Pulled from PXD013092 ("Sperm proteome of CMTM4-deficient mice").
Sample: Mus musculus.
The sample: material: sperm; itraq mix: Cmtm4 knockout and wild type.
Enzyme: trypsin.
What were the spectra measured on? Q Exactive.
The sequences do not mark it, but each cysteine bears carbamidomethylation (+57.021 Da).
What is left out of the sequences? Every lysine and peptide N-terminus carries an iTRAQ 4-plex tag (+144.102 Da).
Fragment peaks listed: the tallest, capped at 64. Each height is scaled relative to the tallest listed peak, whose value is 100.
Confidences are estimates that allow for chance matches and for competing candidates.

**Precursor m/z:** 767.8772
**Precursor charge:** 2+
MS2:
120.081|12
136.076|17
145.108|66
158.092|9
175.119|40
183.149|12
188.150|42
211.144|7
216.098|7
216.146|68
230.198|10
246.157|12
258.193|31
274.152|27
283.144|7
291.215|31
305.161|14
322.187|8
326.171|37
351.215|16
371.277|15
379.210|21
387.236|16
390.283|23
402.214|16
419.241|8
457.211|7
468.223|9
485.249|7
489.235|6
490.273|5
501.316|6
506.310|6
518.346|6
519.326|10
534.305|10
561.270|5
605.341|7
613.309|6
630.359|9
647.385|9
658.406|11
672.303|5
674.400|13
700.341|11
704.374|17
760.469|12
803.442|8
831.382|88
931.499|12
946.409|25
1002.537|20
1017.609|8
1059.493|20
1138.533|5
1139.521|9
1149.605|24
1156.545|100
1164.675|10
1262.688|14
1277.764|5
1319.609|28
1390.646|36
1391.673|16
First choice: AYPLDMSQYFR 99%
Formula: C68[13C]3H103N16[15N]O19S; Backbone bonds with an ion: 10 of 10; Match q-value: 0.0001; Measured neutral mass: 1533.740 Da; Order not fixed by the main ion series: none
Interpreted peaks: y1 175.119; y2 322.187; y3 485.249; y4 613.309; y5 700.341; y6 831.382; y7 946.409; y8 1059.493; y9 1156.545; y10 1319.609; b1 216.146; b2 379.210; b5 704.374; y1-17 158.092; y2-17 305.161; y3-17 468.223; y9-18 1138.533; y9-17 1139.521; a1 188.150; a2 351.215; int. PL-28 183.149; int. PL 211.144; int. SQ 216.098; int. PLD 326.171; int. PLDM 457.211; int. YPLD 489.235; int. PLDMSQ 672.303; Imm-F 120.081; Imm-Y 136.076; whole tag 145.108